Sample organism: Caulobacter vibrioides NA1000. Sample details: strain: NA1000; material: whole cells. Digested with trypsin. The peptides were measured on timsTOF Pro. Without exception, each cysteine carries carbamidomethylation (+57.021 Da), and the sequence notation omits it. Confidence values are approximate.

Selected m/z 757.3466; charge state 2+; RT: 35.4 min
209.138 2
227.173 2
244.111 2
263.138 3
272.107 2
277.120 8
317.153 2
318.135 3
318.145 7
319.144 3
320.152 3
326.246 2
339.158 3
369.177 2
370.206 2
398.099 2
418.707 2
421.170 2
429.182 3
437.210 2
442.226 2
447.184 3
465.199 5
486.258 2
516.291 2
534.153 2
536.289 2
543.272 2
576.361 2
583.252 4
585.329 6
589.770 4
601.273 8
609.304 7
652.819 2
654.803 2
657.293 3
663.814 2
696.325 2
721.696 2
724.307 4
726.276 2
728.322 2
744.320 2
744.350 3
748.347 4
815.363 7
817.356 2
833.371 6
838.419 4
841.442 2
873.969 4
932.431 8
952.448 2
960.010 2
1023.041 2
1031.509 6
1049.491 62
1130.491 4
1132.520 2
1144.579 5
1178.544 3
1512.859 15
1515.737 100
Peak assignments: {"609.304": "y5", "952.448": "y8", "1049.491": "y9", "1178.544": "y10", "589.770": "y10(2+)", "465.199": "b4", "654.803": "y11-NH3(2+)", "318.145": "b3-H2O", "447.184": "b4-H2O", "748.347": "p-H2O(2+)"}
Hits:
  STFEPDLDAYAER [90%]
Mods: none | Formula: C66H96N16O25 | Mass error: +3.6 ppm | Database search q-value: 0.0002 | Protein match: DUF1491 domain-containing protein (CCNA_01118, A0A0H3C766) | Residues: 69-81 | Observed mass: 1512.679 Da